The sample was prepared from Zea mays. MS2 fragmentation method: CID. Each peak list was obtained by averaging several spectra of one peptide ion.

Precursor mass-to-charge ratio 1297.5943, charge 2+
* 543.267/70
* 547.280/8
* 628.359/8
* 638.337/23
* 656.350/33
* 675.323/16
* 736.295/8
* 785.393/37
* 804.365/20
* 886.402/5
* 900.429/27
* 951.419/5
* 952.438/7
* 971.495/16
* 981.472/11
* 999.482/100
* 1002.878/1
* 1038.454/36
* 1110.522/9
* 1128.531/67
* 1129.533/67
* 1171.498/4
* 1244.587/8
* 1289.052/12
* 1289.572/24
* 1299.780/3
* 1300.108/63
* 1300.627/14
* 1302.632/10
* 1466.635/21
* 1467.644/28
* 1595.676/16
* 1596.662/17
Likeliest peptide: ASAALEIEDVEPAEMSFEEIEER (probable)
Modifications: none | Formula: C110H172N26O44S | Matched intensity: 83%
Identified fragments: 543.267: b6 | 628.359: a7 | 638.337: b7-H2O | 656.350: b7 | 675.323: y5 | 785.393: b8 | 804.365: y6 | 900.429: b9 | 951.419: y7 | 971.495: a10 | 981.472: b10-H2O | 999.482: b10 | 1038.454: y8 | 1110.522: b11-H2O | 1128.531: b11 | 1129.533: b11 isotope | 1289.052: precursor-NH3++ | 1289.572: precursor-NH3++ isotope | 1466.635: y12 | 1467.644: y12 isotope | 1595.676: y13 | 1596.662: y13 isotope